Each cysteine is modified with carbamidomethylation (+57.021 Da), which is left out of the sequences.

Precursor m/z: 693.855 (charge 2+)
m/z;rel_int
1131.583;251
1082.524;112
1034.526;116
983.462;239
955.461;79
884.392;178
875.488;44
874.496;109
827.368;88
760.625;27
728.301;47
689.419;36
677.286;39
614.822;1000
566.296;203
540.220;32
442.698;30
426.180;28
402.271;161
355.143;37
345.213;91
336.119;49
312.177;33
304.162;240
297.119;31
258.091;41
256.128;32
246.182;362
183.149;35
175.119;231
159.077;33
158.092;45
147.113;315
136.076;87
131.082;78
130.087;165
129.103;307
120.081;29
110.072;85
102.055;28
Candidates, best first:
#1 SAPPCANSTVGVVK (0.99)
PTMs: only the fixed ones; Calculated monoisotopic mass: 1385.6973 Da; Share of listed intensity explained: 66%; Cleavages seen: 8 of 13; Protein match: C2 domain-containing protein 5 (C2CD5, Q86YS7); Residues: 863-876; Neutral mass: 1385.695 Da; Order taken from the database: S1-A2, A6-N7, S8-V10, G11-V12
Fragment ions:
- 129.103: y1-H2O+
- 130.087: y1-NH3+
- 131.082: a2+
- 147.113: y1+
- 159.077: b2+
- 246.182: y2+
- 256.128: b3+
- 258.091: int(PC)
- 345.213: y7++
- 355.143: int(PPC)
- 402.271: y4+
- 426.180: int(APPC)
- 540.220: int(PPCAN)
- 566.296: y11++
- 614.822: y12++
- 689.419: y7+
- 874.496: y9+
- 1034.526: y10+
- 1131.583: y11+

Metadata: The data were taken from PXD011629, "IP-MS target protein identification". Sample details: material: SDS-PAGE gel band of immunoprecipitate; treatment: immunoprecipitation with monoclonal antibody; extract: antibody pull-down, in-gel digest. Enzyme used for proteolysis: trypsin. The spectra were recorded with HCD fragmentation.